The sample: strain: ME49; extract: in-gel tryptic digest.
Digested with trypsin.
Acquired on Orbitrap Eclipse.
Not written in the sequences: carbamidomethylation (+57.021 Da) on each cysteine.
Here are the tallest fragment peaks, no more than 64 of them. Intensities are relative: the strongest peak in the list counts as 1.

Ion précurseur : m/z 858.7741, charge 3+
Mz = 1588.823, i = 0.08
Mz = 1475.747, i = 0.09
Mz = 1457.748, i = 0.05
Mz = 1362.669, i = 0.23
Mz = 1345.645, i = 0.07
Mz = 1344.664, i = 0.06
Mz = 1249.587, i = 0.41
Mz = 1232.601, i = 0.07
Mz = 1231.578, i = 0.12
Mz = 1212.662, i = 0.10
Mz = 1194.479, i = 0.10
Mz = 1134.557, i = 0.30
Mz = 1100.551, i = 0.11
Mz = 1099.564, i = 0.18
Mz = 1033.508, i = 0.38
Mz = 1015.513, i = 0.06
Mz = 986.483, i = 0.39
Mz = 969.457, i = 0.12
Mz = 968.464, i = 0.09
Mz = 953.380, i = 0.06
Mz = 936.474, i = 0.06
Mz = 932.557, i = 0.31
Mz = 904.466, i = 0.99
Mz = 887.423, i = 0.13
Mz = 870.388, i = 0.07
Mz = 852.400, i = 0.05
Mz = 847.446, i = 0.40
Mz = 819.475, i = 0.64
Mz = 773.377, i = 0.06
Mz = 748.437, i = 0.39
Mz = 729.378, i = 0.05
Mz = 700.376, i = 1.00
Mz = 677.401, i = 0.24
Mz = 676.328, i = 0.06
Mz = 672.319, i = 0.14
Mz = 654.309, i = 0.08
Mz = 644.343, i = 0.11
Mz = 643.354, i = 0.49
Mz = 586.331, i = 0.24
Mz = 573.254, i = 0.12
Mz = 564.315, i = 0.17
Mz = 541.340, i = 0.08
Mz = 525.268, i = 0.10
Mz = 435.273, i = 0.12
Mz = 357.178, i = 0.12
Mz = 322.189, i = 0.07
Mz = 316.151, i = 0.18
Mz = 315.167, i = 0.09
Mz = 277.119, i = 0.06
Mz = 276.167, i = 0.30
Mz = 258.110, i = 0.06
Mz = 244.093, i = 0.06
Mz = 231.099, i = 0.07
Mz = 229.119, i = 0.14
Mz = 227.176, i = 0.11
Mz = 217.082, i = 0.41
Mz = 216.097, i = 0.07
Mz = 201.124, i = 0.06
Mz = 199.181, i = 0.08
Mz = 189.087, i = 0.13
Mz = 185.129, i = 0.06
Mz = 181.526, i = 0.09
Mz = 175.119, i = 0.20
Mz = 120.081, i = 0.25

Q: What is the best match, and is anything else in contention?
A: SEVEQVTNVLLLDTEGFGGPNVTR 99%

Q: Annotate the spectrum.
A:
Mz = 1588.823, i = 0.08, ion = y15
Mz = 1475.747, i = 0.09, ion = y14
Mz = 1457.748, i = 0.05, ion = y14-H2O
Mz = 1362.669, i = 0.23, ion = y13
Mz = 1345.645, i = 0.07, ion = y13-NH3
Mz = 1344.664, i = 0.06, ion = y13-H2O
Mz = 1249.587, i = 0.41, ion = y12
Mz = 1232.601, i = 0.07, ion = unassigned
Mz = 1231.578, i = 0.12, ion = y12-H2O
Mz = 1212.662, i = 0.10, ion = b11
Mz = 1194.479, i = 0.10, ion = unassigned
Mz = 1134.557, i = 0.30, ion = y11
Mz = 1100.551, i = 0.11, ion = unassigned
Mz = 1099.564, i = 0.18, ion = b10
Mz = 1033.508, i = 0.38, ion = y10
Mz = 1015.513, i = 0.06, ion = unassigned
Mz = 986.483, i = 0.39, ion = b9
Mz = 969.457, i = 0.12, ion = b9-NH3
Mz = 968.464, i = 0.09, ion = b9-H2O
Mz = 953.380, i = 0.06, ion = unassigned
Mz = 936.474, i = 0.06, ion = unassigned
Mz = 932.557, i = 0.31, ion = unassigned
Mz = 904.466, i = 0.99, ion = y9
Mz = 887.423, i = 0.13, ion = b8
Mz = 870.388, i = 0.07, ion = b8-NH3
Mz = 852.400, i = 0.05, ion = unassigned
Mz = 847.446, i = 0.40, ion = y8
Mz = 819.475, i = 0.64, ion = unassigned
Mz = 773.377, i = 0.06, ion = b7
Mz = 748.437, i = 0.39, ion = unassigned
Mz = 729.378, i = 0.05, ion = y14-H2O^2
Mz = 700.376, i = 1.00, ion = y7
Mz = 677.401, i = 0.24, ion = unassigned
Mz = 676.328, i = 0.06, ion = unassigned
Mz = 672.319, i = 0.14, ion = b6
Mz = 654.309, i = 0.08, ion = b6-H2O
Mz = 644.343, i = 0.11, ion = unassigned
Mz = 643.354, i = 0.49, ion = y6
Mz = 586.331, i = 0.24, ion = y5
Mz = 573.254, i = 0.12, ion = b5
Mz = 564.315, i = 0.17, ion = unassigned
Mz = 541.340, i = 0.08, ion = unassigned
Mz = 525.268, i = 0.10, ion = unassigned
Mz = 435.273, i = 0.12, ion = unassigned
Mz = 357.178, i = 0.12, ion = int. VEQ
Mz = 322.189, i = 0.07, ion = unassigned
Mz = 316.151, i = 0.18, ion = b3
Mz = 315.167, i = 0.09, ion = int. VTN
Mz = 277.119, i = 0.06, ion = unassigned
Mz = 276.167, i = 0.30, ion = y2
Mz = 258.110, i = 0.06, ion = int. EQ
Mz = 244.093, i = 0.06, ion = unassigned
Mz = 231.099, i = 0.07, ion = int. TE
Mz = 229.119, i = 0.14, ion = int. EV
Mz = 227.176, i = 0.11, ion = int. LL
Mz = 217.082, i = 0.41, ion = b2
Mz = 216.097, i = 0.07, ion = int. TN
Mz = 201.124, i = 0.06, ion = int. VT
Mz = 199.181, i = 0.08, ion = int. LL-CO
Mz = 189.087, i = 0.13, ion = a2
Mz = 185.129, i = 0.06, ion = unassigned
Mz = 181.526, i = 0.09, ion = unassigned
Mz = 175.119, i = 0.20, ion = y1
Mz = 120.081, i = 0.25, ion = imm F

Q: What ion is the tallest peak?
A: Ion: y7. m/z: 700.376. Corresponds to the last 7 residues (GGPNVTR), charge 1+.